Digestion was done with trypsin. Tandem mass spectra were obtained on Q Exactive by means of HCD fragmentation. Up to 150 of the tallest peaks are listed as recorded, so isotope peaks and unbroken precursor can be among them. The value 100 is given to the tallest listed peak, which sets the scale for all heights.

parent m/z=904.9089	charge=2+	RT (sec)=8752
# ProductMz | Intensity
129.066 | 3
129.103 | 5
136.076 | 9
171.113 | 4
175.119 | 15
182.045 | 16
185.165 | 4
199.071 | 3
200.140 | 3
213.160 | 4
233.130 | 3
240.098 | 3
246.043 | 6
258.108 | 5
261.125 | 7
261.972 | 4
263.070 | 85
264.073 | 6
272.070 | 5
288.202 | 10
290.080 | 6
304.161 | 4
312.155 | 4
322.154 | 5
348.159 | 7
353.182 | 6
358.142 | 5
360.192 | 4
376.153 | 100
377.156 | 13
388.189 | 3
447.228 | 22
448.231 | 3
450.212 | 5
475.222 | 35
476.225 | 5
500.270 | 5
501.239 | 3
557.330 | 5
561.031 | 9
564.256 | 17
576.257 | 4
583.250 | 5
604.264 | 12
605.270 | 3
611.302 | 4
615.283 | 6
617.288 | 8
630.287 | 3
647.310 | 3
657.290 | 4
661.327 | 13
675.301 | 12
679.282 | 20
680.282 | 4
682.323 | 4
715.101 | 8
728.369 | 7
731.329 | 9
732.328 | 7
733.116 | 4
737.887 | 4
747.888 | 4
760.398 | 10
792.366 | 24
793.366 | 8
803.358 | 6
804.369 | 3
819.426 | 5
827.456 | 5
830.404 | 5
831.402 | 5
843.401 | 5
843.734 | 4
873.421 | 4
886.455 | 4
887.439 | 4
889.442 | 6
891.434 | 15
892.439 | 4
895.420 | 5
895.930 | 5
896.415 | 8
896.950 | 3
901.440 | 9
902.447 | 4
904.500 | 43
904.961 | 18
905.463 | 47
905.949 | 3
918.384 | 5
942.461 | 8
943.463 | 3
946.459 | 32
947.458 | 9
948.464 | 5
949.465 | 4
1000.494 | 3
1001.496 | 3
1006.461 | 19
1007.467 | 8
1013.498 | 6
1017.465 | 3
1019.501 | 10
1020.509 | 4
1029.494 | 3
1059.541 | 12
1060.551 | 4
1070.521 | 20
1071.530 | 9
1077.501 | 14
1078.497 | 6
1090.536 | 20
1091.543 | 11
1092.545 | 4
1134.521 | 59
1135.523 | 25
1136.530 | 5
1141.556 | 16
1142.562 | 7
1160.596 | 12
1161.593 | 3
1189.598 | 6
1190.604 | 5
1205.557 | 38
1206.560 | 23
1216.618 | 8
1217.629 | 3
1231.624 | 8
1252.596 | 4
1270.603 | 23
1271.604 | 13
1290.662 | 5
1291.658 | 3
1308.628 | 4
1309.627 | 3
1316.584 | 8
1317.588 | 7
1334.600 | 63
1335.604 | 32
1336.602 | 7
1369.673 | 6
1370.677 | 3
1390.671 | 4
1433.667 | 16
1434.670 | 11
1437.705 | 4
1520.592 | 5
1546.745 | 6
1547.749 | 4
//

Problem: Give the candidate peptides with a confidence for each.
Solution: DM[Oxidation]LVEAGADVLDNQM[Oxidation]R
Match probability: 99%

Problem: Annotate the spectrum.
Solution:
129.07 int. AG
175.12 y1
185.17 int. LV-28
199.07 b2-64
213.16 int. LV
233.13 int. M[Oxidation]L-28
240.10 int. EAG-18
258.11 int. EAG
261.13 int. M[Oxidation]L
263.07 b2
264.07 b2 isotope
312.16 b3-64
322.15 y2
348.16 a3
358.14 b3-18
360.19 int. M[Oxidation]LV
376.15 b3
377.16 b3 isotope
447.23 a4
448.23 a4 isotope
450.21 y3
475.22 b4
476.23 b4 isotope
564.26 y4
604.26 b5
605.27 b5 isotope
611.30 b6-64
615.28 y5-64
647.31 a6
657.29 b6-18
675.30 b6
679.28 y5
680.28 y5 isotope
728.37 y6-64
792.37 y6
793.37 y6 isotope
803.36 b8
873.42 y7-18
891.43 y7
892.44 y7 isotope
918.38 b9
942.46 y8-64
943.46 y8-64 isotope
1006.46 y8
1007.47 y8 isotope
1013.50 y9-64
1070.52 y10-64
1071.53 y10-64 isotope
1077.50 y9
1078.50 y9 isotope
1134.52 y10
1135.52 y10 isotope
1136.53 y10 2nd isotope
1141.56 y11-64
1142.56 y11-64 isotope
1205.56 y11
1206.56 y11 isotope
1270.60 y12-64
1271.60 y12-64 isotope
1316.58 y12-18
1317.59 y12-18 isotope
1334.60 y12
1335.60 y12 isotope
1336.60 y12 2nd isotope
1369.67 y13-64
1370.68 y13-64 isotope
1433.67 y13
1434.67 y13 isotope
1546.75 y14
1547.75 y14 isotope